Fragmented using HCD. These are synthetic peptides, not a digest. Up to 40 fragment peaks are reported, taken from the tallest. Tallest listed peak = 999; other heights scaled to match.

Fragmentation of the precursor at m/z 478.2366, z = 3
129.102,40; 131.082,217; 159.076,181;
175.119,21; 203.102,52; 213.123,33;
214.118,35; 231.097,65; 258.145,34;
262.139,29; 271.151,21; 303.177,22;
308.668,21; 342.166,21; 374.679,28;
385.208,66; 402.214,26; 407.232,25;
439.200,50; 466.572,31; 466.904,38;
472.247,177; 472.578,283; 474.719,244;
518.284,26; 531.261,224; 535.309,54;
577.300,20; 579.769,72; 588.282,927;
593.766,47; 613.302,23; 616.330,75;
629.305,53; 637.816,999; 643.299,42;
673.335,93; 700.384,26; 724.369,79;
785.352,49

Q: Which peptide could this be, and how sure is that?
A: SAVNLAERC(+57.02)EQR
Estimated probability: 0.99

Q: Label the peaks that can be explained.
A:
mz,ion
131.08,a2
159.08,b2
175.12,y1
214.12,internal VN
258.15,b3
303.18,y2
374.68,y5++
439.20,y6++
474.72,y7++
531.26,y8++
579.77,y9-NH3++
588.28,y9++
629.31,y10-NH3++
637.82,y10++
673.34,y11++

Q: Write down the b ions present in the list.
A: b2 and b3.

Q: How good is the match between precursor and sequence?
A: Since the calculated m/z is 478.2369, the error works out to -0.6 ppm.

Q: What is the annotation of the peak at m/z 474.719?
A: Identity of m/z 474.719: y7++ - the last 7 residues (AERCEQR), charge 2+.

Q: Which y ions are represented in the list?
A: y1, y2, y5, y6, y7, y8, y9, y10 and y11.